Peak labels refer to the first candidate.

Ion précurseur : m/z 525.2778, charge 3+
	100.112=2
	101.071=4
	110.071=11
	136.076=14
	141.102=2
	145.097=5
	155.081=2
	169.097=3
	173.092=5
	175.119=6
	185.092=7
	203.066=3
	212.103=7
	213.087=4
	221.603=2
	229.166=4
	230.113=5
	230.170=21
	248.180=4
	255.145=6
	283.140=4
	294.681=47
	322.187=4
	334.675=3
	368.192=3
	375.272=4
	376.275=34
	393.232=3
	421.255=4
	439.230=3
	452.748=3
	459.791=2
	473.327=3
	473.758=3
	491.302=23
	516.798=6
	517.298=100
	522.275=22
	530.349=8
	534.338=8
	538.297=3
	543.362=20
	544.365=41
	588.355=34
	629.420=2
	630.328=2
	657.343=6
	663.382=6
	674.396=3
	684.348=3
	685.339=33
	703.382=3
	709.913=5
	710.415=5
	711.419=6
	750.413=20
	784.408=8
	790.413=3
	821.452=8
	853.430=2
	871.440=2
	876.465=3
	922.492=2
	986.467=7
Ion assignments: 136.076 -> immonium Y; 230.170 -> whole tag; 294.681 -> y3++; 376.275 -> y1; 393.232 -> b1; 491.302 -> y2; 522.275 -> b2; 588.355 -> y3; 657.343 -> a3; 685.339 -> b3; 703.382 -> y4; 784.408 -> b4; 790.413 -> y5; 853.430 -> b5-H2O; 871.440 -> b5; 986.467 -> b6
Possible identities:
  [+229.1629]-YEYVSDPDK[+229.1629] [high]
PTMs: a TMT 6/10/11-plex tag on the N-terminus and a TMT 6/10/11-plex tag on K9; Calculated monoisotopic mass: 1572.8077 Da; Mass error: +2.4 ppm; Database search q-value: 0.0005; Measured neutral mass: 1572.812 Da; Residues whose order the peaks leave open: none

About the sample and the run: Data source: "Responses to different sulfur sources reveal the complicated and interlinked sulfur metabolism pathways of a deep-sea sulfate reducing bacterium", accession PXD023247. Sample species: Oceanidesulfovibrio marinus. Experimental condition: run type: fraction series; strain: CS1; material: cells. The peptides result from digestion with trypsin. The fragmentation method was HCD, and the measurements were made on Q Exactive Plus.